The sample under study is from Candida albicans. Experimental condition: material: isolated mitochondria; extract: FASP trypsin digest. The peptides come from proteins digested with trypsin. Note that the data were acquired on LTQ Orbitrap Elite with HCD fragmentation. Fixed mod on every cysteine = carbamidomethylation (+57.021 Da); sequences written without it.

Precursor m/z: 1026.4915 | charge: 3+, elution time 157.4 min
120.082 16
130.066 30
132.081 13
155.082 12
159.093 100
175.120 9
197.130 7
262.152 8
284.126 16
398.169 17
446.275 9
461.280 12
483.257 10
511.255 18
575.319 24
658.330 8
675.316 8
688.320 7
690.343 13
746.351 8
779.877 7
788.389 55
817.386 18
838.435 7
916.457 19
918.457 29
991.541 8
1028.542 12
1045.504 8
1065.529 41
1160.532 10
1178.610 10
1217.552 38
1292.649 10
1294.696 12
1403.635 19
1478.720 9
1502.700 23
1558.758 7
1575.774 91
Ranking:
  KGSSWEAAVEDGWVPGENLFEVDEAISR | almost certain, 99%
Mods: none
Chemical formula: C136H201N35O47
Monoisotopic mass: 3076.4414 Da
Precursor error: +3.7 ppm
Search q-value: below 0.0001
Source protein: Ketol-acid reductoisomerase, mitochondrial (ILV5, A0A1D8PPG7)
Protein positions: 115-142
Protein's organism: Candida albicans
Residues whose order the peaks leave open: K1-E6, G16-E17, E21-V22, A25-I26
Interpreted peaks: y1 = 175.120, y2 = 262.152, y4 = 446.275, y5 = 575.319, y6 = 690.343, y8 = 918.457, y9 = 1065.529, y10 = 1178.610, y11 = 1292.649, y13 = 1478.720, y14 = 1575.774, y14^2+ = 788.389, b6 = 675.316, b7 = 746.351, b8 = 817.386, b9 = 916.457, b10 = 1045.504, b11 = 1160.532, b12 = 1217.552, b13 = 1403.635, b14 = 1502.700, y14-17 = 1558.758, y14-17^2+ = 779.877, int PG = 155.082, int VP = 197.130, int PGE = 284.126, int PGEN = 398.169, int PGENL = 511.255, immonium F = 120.082, immonium W = 159.093